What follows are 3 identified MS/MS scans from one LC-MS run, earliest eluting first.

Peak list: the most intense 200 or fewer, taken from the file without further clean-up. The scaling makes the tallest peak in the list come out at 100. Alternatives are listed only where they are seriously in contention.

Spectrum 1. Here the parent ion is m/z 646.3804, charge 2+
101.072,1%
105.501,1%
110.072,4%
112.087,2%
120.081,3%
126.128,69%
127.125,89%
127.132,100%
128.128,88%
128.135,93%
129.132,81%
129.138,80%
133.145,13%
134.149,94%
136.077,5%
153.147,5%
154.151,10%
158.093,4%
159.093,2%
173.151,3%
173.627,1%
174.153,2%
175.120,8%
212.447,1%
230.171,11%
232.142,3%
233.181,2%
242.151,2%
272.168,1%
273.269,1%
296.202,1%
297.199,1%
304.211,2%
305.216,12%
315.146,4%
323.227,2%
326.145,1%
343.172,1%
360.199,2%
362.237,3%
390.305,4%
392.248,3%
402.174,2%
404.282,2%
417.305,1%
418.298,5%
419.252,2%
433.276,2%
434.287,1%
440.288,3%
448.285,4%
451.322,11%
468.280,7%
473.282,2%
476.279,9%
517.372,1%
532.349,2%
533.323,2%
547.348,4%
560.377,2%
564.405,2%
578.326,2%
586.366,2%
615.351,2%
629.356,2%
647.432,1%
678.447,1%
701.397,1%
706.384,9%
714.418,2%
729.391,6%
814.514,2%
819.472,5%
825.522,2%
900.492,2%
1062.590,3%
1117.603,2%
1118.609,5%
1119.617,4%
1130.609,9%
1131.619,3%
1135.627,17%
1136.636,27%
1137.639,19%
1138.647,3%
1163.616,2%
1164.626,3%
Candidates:
1. [TMTpro]-SWQLLQGR | 99%
Calculated monoisotopic mass: 1290.7369 Da
Error: +7.2 ppm
Order taken from the database: none
Ions assigned:
101.072  imm. Q
112.087  imm. R-NH3
126.128  tag reporter
127.125  tag reporter
127.132  tag reporter
128.128  tag reporter
128.135  tag reporter
129.132  tag reporter
129.138  tag reporter
133.145  tag reporter
134.149  tag reporter
158.093  y(1)-NH3
159.093  imm. W
175.120  y(1)
232.142  y(2)
305.216  cleaved tag
343.172  y(3)-NH3
360.199  y(3)
392.248  b(1)
473.282  y(4)
578.326  b(2)
586.366  y(5)
706.384  b(3)
714.418  y(6)
819.472  b(4)
900.492  y(7)

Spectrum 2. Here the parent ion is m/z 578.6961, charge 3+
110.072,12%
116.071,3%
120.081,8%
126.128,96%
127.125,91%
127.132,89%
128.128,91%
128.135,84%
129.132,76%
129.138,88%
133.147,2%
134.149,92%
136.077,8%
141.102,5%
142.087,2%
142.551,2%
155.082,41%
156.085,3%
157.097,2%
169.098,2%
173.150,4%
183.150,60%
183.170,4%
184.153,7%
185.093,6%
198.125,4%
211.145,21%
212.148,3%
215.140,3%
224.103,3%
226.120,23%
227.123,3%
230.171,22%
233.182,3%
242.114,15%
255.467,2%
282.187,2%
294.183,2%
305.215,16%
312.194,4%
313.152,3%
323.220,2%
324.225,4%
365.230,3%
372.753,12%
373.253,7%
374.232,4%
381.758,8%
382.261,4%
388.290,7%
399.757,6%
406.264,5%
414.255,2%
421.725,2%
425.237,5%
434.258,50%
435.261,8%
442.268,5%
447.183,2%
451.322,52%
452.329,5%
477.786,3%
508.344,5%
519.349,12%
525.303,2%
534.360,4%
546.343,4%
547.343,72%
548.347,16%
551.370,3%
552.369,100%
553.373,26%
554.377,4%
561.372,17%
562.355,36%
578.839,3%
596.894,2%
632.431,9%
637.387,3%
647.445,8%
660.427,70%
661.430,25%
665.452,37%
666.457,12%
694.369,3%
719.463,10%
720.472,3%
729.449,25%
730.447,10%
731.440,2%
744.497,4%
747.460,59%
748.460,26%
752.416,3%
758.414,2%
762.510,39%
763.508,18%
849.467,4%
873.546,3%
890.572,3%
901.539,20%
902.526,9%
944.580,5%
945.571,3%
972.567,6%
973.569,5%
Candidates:
1. [TMTpro]-ELLSPGAPLTK[TMTpro] | 99%
Calculated monoisotopic mass: 1733.0584 Da
Error: +4.6 ppm
Order taken from the database: none
Ions assigned:
126.128  tag reporter
127.125  tag reporter
127.132  tag reporter
128.128  tag reporter
128.135  tag reporter
129.132  tag reporter
129.138  tag reporter
133.147  tag reporter
134.149  tag reporter
141.102  AP-CO internal
155.082  PG internal
156.085  PG internal+i
157.097  SP-CO internal
169.098  AP internal
183.150  PL-CO internal
184.153  PL-CO internal+i
185.093  SP internal
211.145  PL internal
212.148  PL internal+i
215.140  LT internal
224.103  SPG-H2O internal
226.120  PGA internal
227.123  PGA internal+i
242.114  SPG internal
294.183  PLT-H2O internal
305.215  cleaved tag
312.194  PLT internal
313.152  SPGA internal
324.225  y(3)-H2O²⁺
372.753  y(4)-H2O²⁺
373.253  y(4)-H2O²⁺+i
381.758  y(4)²⁺
382.261  y(4)²⁺+i
406.264  a(1)
434.258  b(1)
435.261  b(1)+i
451.322  y(1)
452.329  y(1)+i
519.349  a(2)
534.360  y(2)-H2O
547.343  b(2)
548.347  b(2)+i
552.369  y(2)
553.373  y(2)+i
554.377  y(2)+2i
632.431  a(3)
647.445  y(3)-H2O
660.427  b(3)
661.430  b(3)+i
665.452  y(3)
666.457  y(3)+i
719.463  a(4)
720.472  a(4)+i
729.449  b(4)-H2O
730.447  b(4)-H2O+i
744.497  y(4)-H2O
747.460  b(4)
748.460  b(4)+i
762.510  y(4)
763.508  y(4)+i
873.546  y(6)-NH3
890.572  y(6)
901.539  b(6)
944.580  a(7)
972.567  b(7)
973.569  b(7)+i

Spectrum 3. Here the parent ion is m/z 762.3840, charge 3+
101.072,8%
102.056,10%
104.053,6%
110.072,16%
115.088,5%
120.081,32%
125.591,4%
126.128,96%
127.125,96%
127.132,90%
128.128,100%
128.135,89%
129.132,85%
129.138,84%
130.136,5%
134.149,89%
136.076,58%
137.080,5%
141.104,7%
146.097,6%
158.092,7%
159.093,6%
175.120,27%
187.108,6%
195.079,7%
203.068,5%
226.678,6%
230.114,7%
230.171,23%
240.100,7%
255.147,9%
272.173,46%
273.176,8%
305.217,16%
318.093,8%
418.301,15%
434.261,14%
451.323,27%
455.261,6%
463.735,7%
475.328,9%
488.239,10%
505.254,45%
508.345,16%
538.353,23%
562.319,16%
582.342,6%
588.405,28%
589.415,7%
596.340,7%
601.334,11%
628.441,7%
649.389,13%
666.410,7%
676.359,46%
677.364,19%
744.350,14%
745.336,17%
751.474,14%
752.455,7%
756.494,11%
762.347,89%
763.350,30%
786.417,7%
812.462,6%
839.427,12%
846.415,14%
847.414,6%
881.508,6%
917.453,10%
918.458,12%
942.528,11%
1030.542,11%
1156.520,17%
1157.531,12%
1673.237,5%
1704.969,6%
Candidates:
1. [TMTpro]-EQNYSDDVLANMISEPR | 90%
Calculated monoisotopic mass: 2284.0966 Da
Error: +14.7 ppm
Order taken from the database: S5-D7, N11-M12, I13-E15
Ions assigned:
101.072  imm. Q
102.056  imm. E
104.053  imm. M
126.128  tag reporter
127.125  tag reporter
127.132  tag reporter
128.128  tag reporter
128.135  tag reporter
129.132  tag reporter
129.138  tag reporter
130.136  tag reporter
134.149  tag reporter
136.076  imm. Y
137.080  imm. Y+i
158.092  y(1)-NH3
175.120  y(1)
255.147  y(2)-NH3
272.173  y(2)
273.176  y(2)+i
305.217  cleaved tag
318.093  SDD internal
434.261  b(1)
562.319  b(2)
601.334  y(5)
676.359  b(3)
677.364  b(3)+i
839.427  b(4)
846.415  y(7)
847.414  y(7)+i
917.453  y(8)
1030.542  y(9)
1156.520  b(7)
1157.531  b(7)+i

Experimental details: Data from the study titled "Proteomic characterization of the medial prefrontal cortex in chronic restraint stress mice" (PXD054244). The sample was obtained from Mus musculus. Sample details: material: medial prefrontal cortex. Enzyme: trypsin. Tandem mass spectra were obtained on Orbitrap Fusion Lumos.